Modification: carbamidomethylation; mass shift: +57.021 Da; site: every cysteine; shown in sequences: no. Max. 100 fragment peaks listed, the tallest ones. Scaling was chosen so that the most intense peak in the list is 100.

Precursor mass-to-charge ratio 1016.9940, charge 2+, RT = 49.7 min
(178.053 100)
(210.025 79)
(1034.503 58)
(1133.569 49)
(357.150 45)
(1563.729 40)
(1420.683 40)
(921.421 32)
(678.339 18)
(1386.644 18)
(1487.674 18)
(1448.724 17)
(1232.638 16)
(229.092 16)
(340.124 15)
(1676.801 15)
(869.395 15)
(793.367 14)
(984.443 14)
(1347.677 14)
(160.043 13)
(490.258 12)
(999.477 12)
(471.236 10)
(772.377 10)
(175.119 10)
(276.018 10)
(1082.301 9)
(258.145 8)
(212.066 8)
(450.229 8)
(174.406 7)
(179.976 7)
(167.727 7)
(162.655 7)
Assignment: NNQLDTDVVIQDSTSQQK - very strong, 99%
Modified residues: none; Chemical formula: C82H137N25O35; Monoisotopic mass: 2031.9709 Da; Mass error: +1.3 ppm; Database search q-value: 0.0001; Observed mass: 2031.973 Da; Order not fixed by the main ion series: S13-T14, S15-K18
Fragment matches:
ion	m/z
y4	490.258
y6	678.339
y7	793.367
y8	921.421
y9	1034.503
y10	1133.569
y11	1232.638
y12	1347.677
y13	1448.724
y14	1563.729
y15	1676.801
b2	229.092
b3	357.150
b9	999.477
y2-NH3	258.145
b2-NH3	212.066
b3-NH3	340.124

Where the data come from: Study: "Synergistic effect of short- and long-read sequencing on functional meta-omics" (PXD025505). Sample conditions: organism: human gut metagenome; material: feces; clinical group: healthy; extract: protein fraction from sequential DNA/RNA/protein extraction, in-gel tryptic digest. Enzyme: trypsin. Acquired on Q Exactive HF.